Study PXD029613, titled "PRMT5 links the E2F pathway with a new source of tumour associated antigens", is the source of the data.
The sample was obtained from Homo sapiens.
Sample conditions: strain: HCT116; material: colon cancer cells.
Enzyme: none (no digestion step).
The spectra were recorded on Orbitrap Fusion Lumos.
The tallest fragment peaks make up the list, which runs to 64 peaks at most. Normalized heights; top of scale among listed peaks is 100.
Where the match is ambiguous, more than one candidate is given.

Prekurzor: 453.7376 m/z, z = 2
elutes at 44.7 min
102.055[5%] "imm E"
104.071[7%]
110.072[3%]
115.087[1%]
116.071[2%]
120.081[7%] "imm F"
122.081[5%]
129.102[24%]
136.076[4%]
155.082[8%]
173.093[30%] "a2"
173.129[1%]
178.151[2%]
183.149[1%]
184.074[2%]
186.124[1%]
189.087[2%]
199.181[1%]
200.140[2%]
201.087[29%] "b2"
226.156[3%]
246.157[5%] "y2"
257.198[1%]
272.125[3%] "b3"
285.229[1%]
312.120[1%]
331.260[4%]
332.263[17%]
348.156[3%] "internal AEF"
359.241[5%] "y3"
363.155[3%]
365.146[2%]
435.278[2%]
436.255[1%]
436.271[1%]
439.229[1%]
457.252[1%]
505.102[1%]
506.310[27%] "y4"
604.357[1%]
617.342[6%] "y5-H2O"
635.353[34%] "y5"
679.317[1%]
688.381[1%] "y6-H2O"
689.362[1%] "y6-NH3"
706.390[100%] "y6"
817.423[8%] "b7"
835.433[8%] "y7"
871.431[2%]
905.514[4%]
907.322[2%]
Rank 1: AEAEFIRA (confidence 99%)
Molecular formula: C40H63N11O13
Precursor error: -0.0 ppm
Matched intensity: 70%
Bonds covered: 7 of 7
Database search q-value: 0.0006
Protein: Intraflagellar transport protein 172 homolog (IFT172, Q9UG01)
Location: 1161-1168
Taxon: Homo sapiens
Residues whose order the peaks leave open: none